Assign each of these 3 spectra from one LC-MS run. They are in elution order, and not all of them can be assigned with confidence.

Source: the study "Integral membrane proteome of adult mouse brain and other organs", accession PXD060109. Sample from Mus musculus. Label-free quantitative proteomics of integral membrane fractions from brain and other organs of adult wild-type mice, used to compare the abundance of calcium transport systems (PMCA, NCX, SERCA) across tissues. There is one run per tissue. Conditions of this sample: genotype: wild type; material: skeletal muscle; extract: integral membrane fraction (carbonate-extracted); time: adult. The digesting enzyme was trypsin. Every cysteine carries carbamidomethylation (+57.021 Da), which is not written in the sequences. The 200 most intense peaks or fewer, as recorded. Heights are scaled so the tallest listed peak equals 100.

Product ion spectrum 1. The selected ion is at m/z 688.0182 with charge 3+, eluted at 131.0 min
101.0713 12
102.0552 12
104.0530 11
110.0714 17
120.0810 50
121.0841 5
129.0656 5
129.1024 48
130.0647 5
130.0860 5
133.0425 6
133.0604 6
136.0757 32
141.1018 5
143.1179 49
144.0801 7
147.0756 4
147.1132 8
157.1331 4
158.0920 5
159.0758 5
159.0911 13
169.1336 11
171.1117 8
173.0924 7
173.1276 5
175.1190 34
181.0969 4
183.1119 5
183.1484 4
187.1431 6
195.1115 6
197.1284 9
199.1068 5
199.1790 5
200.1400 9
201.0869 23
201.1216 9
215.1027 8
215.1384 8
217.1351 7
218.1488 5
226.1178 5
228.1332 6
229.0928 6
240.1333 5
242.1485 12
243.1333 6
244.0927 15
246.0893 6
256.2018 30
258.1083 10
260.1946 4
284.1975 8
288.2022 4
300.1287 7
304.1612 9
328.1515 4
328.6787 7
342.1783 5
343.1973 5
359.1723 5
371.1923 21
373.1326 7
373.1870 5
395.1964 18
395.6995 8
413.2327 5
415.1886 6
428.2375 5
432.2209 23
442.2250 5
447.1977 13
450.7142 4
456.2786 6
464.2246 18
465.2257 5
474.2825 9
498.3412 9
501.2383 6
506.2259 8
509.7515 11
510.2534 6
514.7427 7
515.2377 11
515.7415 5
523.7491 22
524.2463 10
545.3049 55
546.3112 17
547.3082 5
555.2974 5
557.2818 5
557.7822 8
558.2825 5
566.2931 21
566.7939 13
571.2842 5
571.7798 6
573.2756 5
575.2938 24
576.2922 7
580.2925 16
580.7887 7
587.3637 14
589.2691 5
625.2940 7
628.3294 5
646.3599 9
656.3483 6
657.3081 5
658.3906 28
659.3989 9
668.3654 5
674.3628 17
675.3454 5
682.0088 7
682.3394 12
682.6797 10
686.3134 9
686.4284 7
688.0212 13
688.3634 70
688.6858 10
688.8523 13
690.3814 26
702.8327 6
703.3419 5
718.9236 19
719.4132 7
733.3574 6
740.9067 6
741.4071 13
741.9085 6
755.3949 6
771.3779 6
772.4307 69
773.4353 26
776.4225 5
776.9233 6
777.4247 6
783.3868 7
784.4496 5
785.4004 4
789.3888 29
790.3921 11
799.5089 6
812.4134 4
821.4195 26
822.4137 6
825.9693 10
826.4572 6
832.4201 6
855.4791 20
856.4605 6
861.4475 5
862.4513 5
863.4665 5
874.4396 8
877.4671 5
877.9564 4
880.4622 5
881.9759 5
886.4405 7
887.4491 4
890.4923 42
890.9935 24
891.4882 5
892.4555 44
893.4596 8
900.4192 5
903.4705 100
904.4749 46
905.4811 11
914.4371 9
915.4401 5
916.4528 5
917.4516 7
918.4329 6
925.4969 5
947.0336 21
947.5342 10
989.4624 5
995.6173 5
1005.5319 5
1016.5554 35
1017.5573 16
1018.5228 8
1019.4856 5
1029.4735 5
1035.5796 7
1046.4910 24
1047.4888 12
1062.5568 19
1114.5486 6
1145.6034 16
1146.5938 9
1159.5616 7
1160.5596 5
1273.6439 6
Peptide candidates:
* (fo)-RDFKVDQEIMNIIQER - likely, 80%
Assignments: immonium Q = 101.0713; immonium E = 102.0552; immonium M = 104.0530; immonium F = 120.0810; immonium F iso1 = 121.0841; y1-17 = 158.0920; y1 = 175.1190; internal-NI-28 = 200.1400; internal-VD = 215.1027; internal-EI-28 = 215.1384; internal-NI = 228.1332; internal-IQ = 242.1485; internal-EI = 243.1333; internal-DQ = 244.0927; internal-MN = 246.0893; internal-QE = 258.1083; b2 = 300.1287; y2 = 304.1612; b5-18^2 = 328.6787; internal-KVD = 343.1973; internal-IMN = 359.1723; internal-QEI = 371.1923; internal-DQE = 373.1326; b6^2 = 395.1964; b6^2 iso1 = 395.6995; y3-17 = 415.1886; y3 = 432.2209; b3 = 447.1977; b7-17^2 = 450.7142; b8-18^2 = 514.7427; b8-17^2 = 515.2377; b8-17^2 iso1 = 515.7415; b8^2 = 523.7491; b8^2 iso1 = 524.2463; y4 = 545.3049; y4 iso1 = 546.3112; b4-18 = 557.2818; b9-18^2 = 571.2842; b9-17^2 = 571.7798; b4 = 575.2938; b4 iso1 = 576.2922; b9^2 = 580.2925; b9^2 iso1 = 580.7887; y10-18^2 = 628.3294; b5-18 = 656.3483; y5 = 658.3906; y5 iso1 = 659.3989; b5 = 674.3628; parent-18^3 = 682.0088; parent-17^3 = 682.3394; parent-17^3 iso1 = 682.6797; parent^3 = 688.0212; b11^2 = 702.8327; b6-18 = 771.3779; y6 = 772.4307; y6 iso1 = 773.4353; b6 = 789.3888; b6 iso1 = 790.3921; y7-17 = 886.4405; y7-17 iso1 = 887.4491; b7-17 = 900.4192; y7 = 903.4705; y7 iso1 = 904.4749; y7 iso2 = 905.4811; b7 = 917.4516; y8 = 1016.5554; y8 iso1 = 1017.5573; b8-17 = 1029.4735; b8 = 1046.4910; b8 iso1 = 1047.4888; y9 = 1145.6034

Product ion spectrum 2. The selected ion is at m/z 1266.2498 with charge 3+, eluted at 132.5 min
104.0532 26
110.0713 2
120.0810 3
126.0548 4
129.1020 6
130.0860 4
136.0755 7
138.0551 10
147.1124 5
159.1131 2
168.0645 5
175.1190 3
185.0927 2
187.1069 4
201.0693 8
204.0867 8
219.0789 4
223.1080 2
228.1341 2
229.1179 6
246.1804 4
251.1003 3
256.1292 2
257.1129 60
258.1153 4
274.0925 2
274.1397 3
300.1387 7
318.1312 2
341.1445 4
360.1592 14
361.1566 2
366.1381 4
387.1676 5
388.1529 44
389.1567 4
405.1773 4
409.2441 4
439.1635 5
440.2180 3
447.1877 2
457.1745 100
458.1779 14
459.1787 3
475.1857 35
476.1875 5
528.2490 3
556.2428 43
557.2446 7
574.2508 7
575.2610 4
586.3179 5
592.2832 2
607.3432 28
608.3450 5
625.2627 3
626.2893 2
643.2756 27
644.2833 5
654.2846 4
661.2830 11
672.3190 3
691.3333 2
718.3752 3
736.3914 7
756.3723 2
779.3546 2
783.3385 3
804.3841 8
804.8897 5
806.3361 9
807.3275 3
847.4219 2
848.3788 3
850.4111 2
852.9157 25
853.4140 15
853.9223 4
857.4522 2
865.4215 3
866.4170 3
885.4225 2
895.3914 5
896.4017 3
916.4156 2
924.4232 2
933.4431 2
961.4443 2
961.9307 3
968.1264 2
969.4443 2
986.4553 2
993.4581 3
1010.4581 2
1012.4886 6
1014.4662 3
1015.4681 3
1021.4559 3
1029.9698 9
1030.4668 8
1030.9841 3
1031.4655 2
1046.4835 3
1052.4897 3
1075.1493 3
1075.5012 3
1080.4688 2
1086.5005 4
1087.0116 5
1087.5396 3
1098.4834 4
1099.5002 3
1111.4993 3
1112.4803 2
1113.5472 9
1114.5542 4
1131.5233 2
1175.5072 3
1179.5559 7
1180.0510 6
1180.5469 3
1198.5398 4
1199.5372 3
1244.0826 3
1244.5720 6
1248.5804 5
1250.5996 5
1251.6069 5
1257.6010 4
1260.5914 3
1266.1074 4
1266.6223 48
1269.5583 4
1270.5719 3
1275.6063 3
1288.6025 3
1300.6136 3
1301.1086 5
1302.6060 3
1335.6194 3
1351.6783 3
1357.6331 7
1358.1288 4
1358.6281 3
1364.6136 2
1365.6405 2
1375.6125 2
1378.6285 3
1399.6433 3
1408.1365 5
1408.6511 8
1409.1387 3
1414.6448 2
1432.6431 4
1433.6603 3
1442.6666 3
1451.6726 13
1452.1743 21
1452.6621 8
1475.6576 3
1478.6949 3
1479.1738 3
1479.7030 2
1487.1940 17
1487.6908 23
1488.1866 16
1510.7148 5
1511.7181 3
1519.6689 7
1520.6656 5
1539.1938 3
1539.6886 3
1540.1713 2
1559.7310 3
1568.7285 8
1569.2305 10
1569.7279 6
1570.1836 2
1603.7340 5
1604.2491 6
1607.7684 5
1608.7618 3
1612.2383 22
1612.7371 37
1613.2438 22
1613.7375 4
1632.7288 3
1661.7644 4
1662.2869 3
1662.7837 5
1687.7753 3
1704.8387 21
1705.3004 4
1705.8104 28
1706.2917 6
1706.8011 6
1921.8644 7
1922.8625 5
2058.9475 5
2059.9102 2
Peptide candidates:
* (fo)-EVMSVSYASTNLEWLHGCPPPYHTFEEPTYVK - very likely, 90%
Order taken from the database: E1-V2, G17-C18, P21-Y22, P28-T29
Assignments: immonium M = 104.0532; immonium H = 110.0713; immonium F = 120.0810; y1-18 = 129.1020; y1-17 = 130.0860; immonium Y = 136.0755; y1 = 147.1124; internal-SV-28 = 159.1131; internal-SV = 187.1069; internal-MS-18 = 201.0693; internal-MS = 219.0789; internal-SY-28 = 223.1080; internal-NL = 228.1341; a2 = 229.1179; y2 = 246.1804; internal-SY = 251.1003; internal-SVS-18 = 256.1292; b2 = 257.1129; b2 iso1 = 258.1153; internal-SVS = 274.1397; a3 = 360.1592; b3 = 388.1529; b3 iso1 = 389.1567; internal-MSVS = 405.1773; y3 = 409.2441; a4 = 447.1877; b4-18 = 457.1745; b4-18 iso1 = 458.1779; b4-18 iso2 = 459.1787; b4 = 475.1857; b4 iso1 = 476.1875; b5-18 = 556.2428; b5-18 iso1 = 557.2446; b5 = 574.2508; internal-PPPYH = 592.2832; y5 = 607.3432; y5 iso1 = 608.3450; b6-18 = 643.2756; b6-18 iso1 = 644.2833; b6 = 661.2830; y6-18 = 718.3752; y6 = 736.3914; y13^2 = 804.3841; y13^2 iso1 = 804.8897; b7-18 = 806.3361; y7-18 = 847.4219; y14^2 = 852.9157; y14^2 iso1 = 853.4140; y14^2 iso2 = 853.9223; y7 = 865.4215; y7 iso1 = 866.4170; b8 = 895.3914; b8 iso1 = 896.4017; y15-17^2 = 924.4232; y16^2 = 961.4443; y8 = 1012.4886; y17-17^2 = 1021.4559; y17^2 = 1029.9698; y17^2 iso1 = 1030.4668; y18^2 = 1086.5005; y18^2 iso1 = 1087.0116; y9 = 1113.5472; y9 iso1 = 1114.5542; y19^2 = 1179.5559; y19^2 iso1 = 1180.0510; y19^2 iso2 = 1180.5469; y20^2 = 1244.0826; y10 = 1250.5996; y10 iso1 = 1251.6069; y21^2 = 1300.6136; y21^2 iso1 = 1301.1086; y22^2 = 1357.6331; y22^2 iso1 = 1358.1288; y22^2 iso2 = 1358.6281; y23-17^2 = 1399.6433; y23^2 = 1408.1365; y24-18^2 = 1442.6666; y24^2 = 1451.6726; y24^2 iso1 = 1452.1743; y25-17^2 = 1478.6949; y25^2 = 1487.1940; y25^2 iso1 = 1487.6908; y25^2 iso2 = 1488.1866; y12 = 1510.7148; y12 iso1 = 1511.7181; y26-18^2 = 1559.7310; y26^2 = 1568.7285; y26^2 iso1 = 1569.2305; y26^2 iso2 = 1569.7279; y27-17^2 = 1603.7340; y27-17^2 iso1 = 1604.2491; y13 = 1607.7684; y13 iso1 = 1608.7618; y27^2 = 1612.2383; y27^2 iso1 = 1612.7371; y27^2 iso2 = 1613.2438; y27^2 iso3 = 1613.7375; y28^2 = 1661.7644; y14-17 = 1687.7753; y14 = 1704.8387; y29^2 = 1705.3004; y16 = 1921.8644; y16 iso1 = 1922.8625; y17 = 2058.9475

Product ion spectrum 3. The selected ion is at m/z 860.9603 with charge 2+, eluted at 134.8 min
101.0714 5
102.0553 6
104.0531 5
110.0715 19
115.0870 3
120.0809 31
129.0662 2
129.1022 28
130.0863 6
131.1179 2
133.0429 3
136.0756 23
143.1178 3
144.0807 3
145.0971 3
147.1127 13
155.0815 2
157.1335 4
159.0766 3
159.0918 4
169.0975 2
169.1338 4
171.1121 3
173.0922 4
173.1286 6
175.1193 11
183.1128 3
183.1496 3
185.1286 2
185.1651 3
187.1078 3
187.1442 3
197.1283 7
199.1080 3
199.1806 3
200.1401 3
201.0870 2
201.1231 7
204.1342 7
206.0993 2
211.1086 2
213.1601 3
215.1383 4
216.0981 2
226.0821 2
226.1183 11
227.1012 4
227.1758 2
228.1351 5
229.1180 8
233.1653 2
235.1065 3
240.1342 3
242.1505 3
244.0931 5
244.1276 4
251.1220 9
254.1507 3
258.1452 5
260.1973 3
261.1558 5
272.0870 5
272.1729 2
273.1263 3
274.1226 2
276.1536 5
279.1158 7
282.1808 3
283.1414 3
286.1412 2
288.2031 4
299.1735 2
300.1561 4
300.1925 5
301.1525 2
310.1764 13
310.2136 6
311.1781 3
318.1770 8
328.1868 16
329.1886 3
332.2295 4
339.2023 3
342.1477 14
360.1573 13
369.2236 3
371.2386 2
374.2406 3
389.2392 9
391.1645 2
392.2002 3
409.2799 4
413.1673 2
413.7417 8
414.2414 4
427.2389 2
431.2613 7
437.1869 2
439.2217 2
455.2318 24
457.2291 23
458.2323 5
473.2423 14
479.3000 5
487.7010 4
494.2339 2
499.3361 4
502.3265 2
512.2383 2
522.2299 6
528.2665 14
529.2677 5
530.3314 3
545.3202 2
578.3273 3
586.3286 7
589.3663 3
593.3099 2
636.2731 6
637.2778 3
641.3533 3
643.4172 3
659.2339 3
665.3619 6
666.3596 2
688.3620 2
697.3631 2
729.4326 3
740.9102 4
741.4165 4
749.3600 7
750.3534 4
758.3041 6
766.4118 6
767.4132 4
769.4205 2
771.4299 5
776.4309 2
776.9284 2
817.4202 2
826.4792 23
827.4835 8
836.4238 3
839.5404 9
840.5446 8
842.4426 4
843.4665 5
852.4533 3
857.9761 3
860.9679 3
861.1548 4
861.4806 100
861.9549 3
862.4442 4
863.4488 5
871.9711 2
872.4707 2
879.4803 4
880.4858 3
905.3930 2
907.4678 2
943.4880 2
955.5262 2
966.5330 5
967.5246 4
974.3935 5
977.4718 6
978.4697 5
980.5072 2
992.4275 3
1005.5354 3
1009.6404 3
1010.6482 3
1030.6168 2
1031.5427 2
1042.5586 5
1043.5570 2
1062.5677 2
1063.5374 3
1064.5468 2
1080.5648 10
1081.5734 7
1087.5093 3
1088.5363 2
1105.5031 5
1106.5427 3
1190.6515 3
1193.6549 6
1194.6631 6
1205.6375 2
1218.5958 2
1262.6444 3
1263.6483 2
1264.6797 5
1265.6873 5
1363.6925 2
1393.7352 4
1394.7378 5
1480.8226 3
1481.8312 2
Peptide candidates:
* (fo)-LSVEALNSLTGEFKGK - very likely, 85%
Order taken from the database: L1-S2, S8-L9, G11-E12
Assignments: immonium E = 102.0553; immonium F = 120.0809; y1-18 = 129.1022; y1-17 = 130.0863; y1 = 147.1127; y2-17 = 187.1078; a2 = 201.1231; y2 = 204.1342; b2-18 = 211.1086; b2 = 229.1180; internal-ALN = 299.1735; internal-VEA = 300.1561; a3 = 300.1925; b3-18 = 310.1764; b3-18 iso1 = 311.1781; b3 = 328.1868; b3 iso1 = 329.1886; y3 = 332.2295; b4-18 = 439.2217; b4 = 457.2291; b4 iso1 = 458.2323; y4 = 479.3000; b5 = 528.2665; b5 iso1 = 529.2677; b6 = 641.3533; y6 = 665.3619; y6 iso1 = 666.3596; y13-18^2 = 688.3620; y13^2 = 697.3631; y7 = 766.4118; y7 iso1 = 767.4132; parent-17^2 = 852.4533; y9 = 966.5330; y10-18 = 1062.5677; y10-17 = 1063.5374; y10-17 iso1 = 1064.5468; y10 = 1080.5648; y10 iso1 = 1081.5734; y11 = 1193.6549; y11 iso1 = 1194.6631; y12 = 1264.6797; y12 iso1 = 1265.6873; y13 = 1393.7352; y13 iso1 = 1394.7378